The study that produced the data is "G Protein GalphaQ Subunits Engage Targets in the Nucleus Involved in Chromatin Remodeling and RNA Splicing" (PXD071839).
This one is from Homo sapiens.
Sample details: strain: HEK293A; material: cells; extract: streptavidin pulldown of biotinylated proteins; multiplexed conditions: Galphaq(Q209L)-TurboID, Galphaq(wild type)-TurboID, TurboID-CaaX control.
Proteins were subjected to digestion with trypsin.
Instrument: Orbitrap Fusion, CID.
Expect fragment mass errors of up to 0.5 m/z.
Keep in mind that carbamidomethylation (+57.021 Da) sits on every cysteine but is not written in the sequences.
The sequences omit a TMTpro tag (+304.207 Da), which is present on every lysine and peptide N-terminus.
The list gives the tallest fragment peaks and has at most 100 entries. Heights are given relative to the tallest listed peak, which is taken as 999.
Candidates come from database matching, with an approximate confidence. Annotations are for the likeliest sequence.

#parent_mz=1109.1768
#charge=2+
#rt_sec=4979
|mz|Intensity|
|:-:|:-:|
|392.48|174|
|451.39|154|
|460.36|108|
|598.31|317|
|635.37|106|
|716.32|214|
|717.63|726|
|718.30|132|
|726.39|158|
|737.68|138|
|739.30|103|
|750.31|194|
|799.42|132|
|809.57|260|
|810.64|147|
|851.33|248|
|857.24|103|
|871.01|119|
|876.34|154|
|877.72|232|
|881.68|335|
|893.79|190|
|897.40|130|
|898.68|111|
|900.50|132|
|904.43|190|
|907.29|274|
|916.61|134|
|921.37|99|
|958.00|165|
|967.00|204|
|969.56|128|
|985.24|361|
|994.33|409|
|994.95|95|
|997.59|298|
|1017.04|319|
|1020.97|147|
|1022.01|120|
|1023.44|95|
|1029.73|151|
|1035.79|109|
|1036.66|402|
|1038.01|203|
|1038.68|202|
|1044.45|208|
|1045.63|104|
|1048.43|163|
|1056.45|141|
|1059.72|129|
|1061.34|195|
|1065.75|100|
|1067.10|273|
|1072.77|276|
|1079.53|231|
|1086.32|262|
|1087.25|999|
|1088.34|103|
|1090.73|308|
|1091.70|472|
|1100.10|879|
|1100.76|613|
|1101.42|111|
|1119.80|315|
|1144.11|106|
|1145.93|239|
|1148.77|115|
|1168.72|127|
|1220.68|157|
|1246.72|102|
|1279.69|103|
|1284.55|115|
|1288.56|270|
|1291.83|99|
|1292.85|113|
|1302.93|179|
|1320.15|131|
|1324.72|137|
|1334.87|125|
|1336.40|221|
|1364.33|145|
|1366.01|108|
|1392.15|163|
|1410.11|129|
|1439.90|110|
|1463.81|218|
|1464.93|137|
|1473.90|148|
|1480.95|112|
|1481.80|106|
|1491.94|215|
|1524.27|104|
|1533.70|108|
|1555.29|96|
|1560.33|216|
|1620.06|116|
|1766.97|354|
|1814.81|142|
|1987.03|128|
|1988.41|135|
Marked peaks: 451.39 -> y_1; 598.31 -> y_2; 726.39 -> y_3; 898.68 -> y_5; 997.59 -> y_6; 1324.72 -> y_9; 1480.95 -> y_10; 737.68 -> b_1; 893.79 -> b_2; 1119.80 -> b_4; 1220.68 -> b_5; 1491.94 -> b_8; 1620.06 -> b_9; 1766.97 -> b_10; 1473.90 -> b_8-H2O; 1091.70 -> a_4; 1463.81 -> y_10-NH3 or a_8; 1100.10 -> precursor-H2O++; 1481.80 -> y_10 13C
Rank 1: KRPETVATQFK
Match probability: 99%
Also possible: nothing close
Modified residues: only the fixed ones
Matched intensity: 23%
Bond coverage: 8 of 10
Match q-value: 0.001
From protein: Unconventional myosin-Ic (MYO1C, O00159)
Organism: Homo sapiens